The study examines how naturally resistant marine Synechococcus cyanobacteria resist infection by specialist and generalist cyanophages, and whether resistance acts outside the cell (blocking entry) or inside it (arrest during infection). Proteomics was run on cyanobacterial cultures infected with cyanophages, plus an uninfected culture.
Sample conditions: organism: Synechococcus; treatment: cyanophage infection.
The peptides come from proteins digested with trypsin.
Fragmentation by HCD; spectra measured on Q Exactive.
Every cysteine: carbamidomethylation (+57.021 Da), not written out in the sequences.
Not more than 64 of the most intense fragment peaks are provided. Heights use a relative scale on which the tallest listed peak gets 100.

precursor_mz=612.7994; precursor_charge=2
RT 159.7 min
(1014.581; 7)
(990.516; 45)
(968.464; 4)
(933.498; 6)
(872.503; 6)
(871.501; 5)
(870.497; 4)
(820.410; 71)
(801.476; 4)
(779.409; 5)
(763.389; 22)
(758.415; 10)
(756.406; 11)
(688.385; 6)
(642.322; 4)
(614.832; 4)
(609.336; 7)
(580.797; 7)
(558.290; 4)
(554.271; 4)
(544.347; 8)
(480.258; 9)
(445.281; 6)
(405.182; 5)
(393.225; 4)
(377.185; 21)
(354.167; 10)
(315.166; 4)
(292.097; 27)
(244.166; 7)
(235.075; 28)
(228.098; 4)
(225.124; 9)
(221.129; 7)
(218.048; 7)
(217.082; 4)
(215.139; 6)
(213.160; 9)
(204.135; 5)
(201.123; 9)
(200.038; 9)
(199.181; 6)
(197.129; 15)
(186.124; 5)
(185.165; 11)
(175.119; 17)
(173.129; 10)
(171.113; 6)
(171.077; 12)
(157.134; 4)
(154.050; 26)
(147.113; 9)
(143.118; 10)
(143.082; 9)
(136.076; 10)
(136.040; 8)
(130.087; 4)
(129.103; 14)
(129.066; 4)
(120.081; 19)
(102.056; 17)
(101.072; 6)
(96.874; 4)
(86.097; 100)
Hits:
1. SM(ox)GIGPWSAFR	0.99
PTMs: oxidation on M2
Chemical formula: C55H81N15O15S
Explained intensity: 55%
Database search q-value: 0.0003
Precursor neutral mass: 1223.584 Da
Order not fixed by the main ion series: S1-M2, P6-W7, A9-F10
Peak assignments:
- imm(L/I), 86.097
- imm(F), 120.081
- GI-CO internal, 143.118
- b2-CH4SO, 171.077
- GI internal, 171.113
- y1, 175.119
- b3-CH4SO, 228.098
- b2, 235.075
- b3, 292.097
- a4, 377.185
- y3, 393.225
- b4, 405.182
- y4, 480.258
- precursor-CH4SO++, 580.797
- y6, 763.389
- y7, 820.410
- y8, 933.498
- y9, 990.516